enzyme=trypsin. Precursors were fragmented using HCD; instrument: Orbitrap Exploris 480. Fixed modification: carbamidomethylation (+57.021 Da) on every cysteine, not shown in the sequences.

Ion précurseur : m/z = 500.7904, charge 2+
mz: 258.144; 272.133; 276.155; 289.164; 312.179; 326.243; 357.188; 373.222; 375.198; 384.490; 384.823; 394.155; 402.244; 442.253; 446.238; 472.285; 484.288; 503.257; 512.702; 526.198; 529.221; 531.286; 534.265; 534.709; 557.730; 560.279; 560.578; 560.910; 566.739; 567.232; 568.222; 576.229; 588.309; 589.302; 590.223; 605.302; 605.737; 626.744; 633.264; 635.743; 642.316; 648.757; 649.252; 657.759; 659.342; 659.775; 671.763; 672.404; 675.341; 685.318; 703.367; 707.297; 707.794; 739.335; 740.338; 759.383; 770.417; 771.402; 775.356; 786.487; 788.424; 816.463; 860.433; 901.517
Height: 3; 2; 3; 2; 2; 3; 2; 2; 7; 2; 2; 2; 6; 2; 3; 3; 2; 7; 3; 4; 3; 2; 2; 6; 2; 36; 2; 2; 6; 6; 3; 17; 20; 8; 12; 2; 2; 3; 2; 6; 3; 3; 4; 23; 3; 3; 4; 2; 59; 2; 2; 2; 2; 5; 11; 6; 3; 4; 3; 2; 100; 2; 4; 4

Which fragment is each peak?
y2 +NR 289.164
y3 +I 402.244
y4 +E 531.286
y5 +G 588.309
y6 +S 675.341
y7 +L 788.424
y8 +I 901.517
b3 +VIL 326.243
y2-NH3 272.133
y7-H2O 770.417
y7-NH3 771.402
y8-H2O(2+) 442.253
internal LSG 258.144

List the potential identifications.
VILSGEINR
Confidence: 99%

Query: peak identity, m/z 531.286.
For m/z 531.286, the assignment is y4: the last 4 residues (EINR), charge 1+.

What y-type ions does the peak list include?
y2, y3, y4, y5, y6, y7 and y8.

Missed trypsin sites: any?
There are none.

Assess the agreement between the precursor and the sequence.
The calculated m/z comes out at 500.7929, for an error of -5.0 ppm.